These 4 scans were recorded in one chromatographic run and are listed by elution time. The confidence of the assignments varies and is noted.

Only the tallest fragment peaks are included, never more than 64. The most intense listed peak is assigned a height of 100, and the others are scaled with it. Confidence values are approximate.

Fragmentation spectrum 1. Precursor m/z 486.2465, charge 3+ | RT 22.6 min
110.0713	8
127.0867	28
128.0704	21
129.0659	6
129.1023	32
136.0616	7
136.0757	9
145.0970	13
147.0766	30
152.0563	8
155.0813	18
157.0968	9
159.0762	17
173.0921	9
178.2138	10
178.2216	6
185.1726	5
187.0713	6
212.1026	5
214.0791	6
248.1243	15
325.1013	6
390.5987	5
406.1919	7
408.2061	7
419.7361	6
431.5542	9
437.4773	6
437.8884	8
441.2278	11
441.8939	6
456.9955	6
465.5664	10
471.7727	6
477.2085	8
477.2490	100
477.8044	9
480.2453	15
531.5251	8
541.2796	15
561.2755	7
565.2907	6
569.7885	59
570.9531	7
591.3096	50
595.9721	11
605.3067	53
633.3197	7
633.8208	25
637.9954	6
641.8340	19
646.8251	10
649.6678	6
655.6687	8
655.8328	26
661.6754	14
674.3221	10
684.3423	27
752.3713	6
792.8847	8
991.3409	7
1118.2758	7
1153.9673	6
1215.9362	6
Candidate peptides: {"RRNQSPVDQGATGA": "confident"}
Ion assignments:
b8²⁺ 477.2490
b10²⁺ 569.7885
b11²⁺ 605.3067
y2 147.0766
b13²⁺ 684.3423
b12²⁺ 655.8328
internal AT-H2O 155.0813
internal TG 159.0762
y3 248.1243
b9²⁺ 541.2796
p-H2O³⁺ 480.2453
internal AT-CO 145.0970
b12-H2O²⁺ 646.8251
internal AT 173.0921
b10-NH3²⁺ 561.2755
b7²⁺ 419.7361
y2-H2O 129.0659

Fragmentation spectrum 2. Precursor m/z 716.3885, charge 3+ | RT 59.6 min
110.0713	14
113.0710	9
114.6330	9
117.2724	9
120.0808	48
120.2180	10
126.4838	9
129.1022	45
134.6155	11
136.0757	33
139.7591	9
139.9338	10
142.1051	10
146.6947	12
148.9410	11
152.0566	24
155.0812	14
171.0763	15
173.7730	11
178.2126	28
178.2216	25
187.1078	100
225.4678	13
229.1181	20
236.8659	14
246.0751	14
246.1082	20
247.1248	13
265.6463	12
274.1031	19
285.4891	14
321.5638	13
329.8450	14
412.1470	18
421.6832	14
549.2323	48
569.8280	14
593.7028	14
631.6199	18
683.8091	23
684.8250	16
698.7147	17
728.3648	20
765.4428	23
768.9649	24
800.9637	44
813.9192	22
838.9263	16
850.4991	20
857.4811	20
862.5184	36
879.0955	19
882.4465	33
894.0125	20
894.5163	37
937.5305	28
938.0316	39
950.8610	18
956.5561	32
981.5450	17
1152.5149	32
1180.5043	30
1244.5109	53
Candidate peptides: {"[Acetyl]-SGSSSVAAM[Oxidation]KKVVQQLRLEA": "fairly confident"}
Ion assignments:
y14²⁺ 800.9637
y17²⁺+i 938.0316
y16²⁺+i 894.5163
y8 956.5561
y17²⁺ 937.5305
y14-CH4SO²⁺ 768.9649
y13²⁺ 765.4428
y7 857.4811
y16²⁺ 894.0125
y15²⁺ 850.4991
a3 246.1082
b3 274.1031

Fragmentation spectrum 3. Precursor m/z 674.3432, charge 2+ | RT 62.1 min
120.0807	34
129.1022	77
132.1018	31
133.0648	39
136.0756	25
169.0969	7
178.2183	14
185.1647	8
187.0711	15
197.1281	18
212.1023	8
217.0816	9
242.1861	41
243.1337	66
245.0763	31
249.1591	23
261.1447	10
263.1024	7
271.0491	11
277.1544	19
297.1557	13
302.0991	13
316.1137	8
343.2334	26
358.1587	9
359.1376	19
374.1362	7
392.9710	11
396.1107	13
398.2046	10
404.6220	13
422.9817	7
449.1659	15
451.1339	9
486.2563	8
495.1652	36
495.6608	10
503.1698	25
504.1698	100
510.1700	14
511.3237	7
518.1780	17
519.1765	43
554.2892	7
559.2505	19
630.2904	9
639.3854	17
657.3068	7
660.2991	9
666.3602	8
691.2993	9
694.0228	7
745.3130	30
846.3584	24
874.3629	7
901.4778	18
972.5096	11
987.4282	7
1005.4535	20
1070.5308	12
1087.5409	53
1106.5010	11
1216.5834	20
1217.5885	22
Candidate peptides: {"LKTPAQFDADEL": "confident"}
Ion assignments:
y2-H2O 243.1337
b10 1087.5409
b2 242.1861
imm(F) 120.0807
y1 132.1018
b3 343.2334
b11+i 1217.5885
b11 1216.5834
y9 1005.4535
internal PAQFD 559.2505
b8 901.4778
b6 639.3854
internal FDAD 449.1659
internal DAD 302.0991
internal PAQ 297.1557
b9 972.5096
y10 1106.5010
internal TPAQ 398.2046
y2 261.1447
y6-H2O 691.2993
y3-H2O 358.1587
internal PAQFDA 630.2904
internal ADE 316.1137
b5 511.3237

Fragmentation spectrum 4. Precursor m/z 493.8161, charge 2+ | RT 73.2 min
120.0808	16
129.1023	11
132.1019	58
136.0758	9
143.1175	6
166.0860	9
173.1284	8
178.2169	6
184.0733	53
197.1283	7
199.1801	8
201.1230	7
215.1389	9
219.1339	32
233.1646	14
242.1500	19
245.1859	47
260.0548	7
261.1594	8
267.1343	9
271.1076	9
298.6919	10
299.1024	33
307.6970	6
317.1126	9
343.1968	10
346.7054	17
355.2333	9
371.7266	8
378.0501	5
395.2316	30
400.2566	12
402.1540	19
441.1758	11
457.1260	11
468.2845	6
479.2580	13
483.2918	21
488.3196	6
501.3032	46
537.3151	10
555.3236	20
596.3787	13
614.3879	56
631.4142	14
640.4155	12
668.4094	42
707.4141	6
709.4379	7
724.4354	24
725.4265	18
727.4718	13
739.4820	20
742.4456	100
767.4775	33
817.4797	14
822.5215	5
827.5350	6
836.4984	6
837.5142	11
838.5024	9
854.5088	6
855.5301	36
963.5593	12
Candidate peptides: {"KSALTIQLI": "leaning", "KSATLLQLI": "doubtful"}
Different peptides fit this precursor.
Ion assignments under the best match:
b7 742.4456
y1 132.1019
b6 614.3879
y2 245.1859
b5 501.3032
b8 855.5301
b7-H2O 724.4354
b5-H2O 483.2918
b5-H2O²⁺ 242.1500
b7-NH3 725.4265
b6-H2O 596.3787
b4 400.2566
b8-H2O 837.5142
b6-H2O²⁺ 298.6919
internal TIQ 343.1968
b8-NH3 838.5024
y3-H2O 355.2333
internal LT 215.1389
b7²⁺ 371.7266
internal LT-H2O 197.1283
a8 827.5350
b6²⁺ 307.6970

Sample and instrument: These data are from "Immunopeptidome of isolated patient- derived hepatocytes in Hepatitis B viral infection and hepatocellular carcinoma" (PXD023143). The specimen is from Homo sapiens. No protease digestion was performed before the peptides were measured. MS2 spectra: HCD, acquired on Orbitrap Fusion Lumos.